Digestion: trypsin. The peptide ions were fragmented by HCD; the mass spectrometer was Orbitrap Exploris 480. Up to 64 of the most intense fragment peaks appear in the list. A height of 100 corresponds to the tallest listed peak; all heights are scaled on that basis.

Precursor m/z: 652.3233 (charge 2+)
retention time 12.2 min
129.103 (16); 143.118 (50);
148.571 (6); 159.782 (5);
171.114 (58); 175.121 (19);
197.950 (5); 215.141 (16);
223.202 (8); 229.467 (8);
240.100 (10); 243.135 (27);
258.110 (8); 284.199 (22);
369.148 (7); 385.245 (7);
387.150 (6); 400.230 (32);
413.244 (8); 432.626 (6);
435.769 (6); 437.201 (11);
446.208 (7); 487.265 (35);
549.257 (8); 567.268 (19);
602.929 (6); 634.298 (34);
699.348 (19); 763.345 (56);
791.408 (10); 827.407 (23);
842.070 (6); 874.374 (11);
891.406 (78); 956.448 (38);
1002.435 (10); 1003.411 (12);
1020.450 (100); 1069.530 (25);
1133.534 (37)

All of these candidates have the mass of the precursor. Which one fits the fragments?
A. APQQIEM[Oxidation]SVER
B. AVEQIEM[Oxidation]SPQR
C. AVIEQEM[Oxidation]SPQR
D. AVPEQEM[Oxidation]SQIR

Answer: C
The matched b and y ions number 1 for A, 8 for B, 13 for C and 4 for D.

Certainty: very strong
Interpreted peaks: 175.121 -> y1 | 400.230 -> y3 | 487.265 -> y4 | 634.298 -> y5 | 763.345 -> y6 | 891.406 -> y7 | 446.208 -> y7²⁺ | 1020.450 -> y8 | 1133.534 -> y9 | 567.268 -> y9²⁺ | 171.114 -> b2 | 284.199 -> b3 | 413.244 -> b4 | 699.348 -> y6-CH4SO | 827.407 -> y7-CH4SO | 874.374 -> y7-NH3 | 437.201 -> y7-H2O²⁺ | 956.448 -> y8-CH4SO | 1002.435 -> y8-H2O | 1003.411 -> y8-NH3 | 1069.530 -> y9-CH4SO | 143.118 -> a2 | 385.245 -> a4 | 215.141 -> internal IE-CO | 240.100 -> internal EQ-H2O | 243.135 -> internal IE | 258.110 -> internal EQ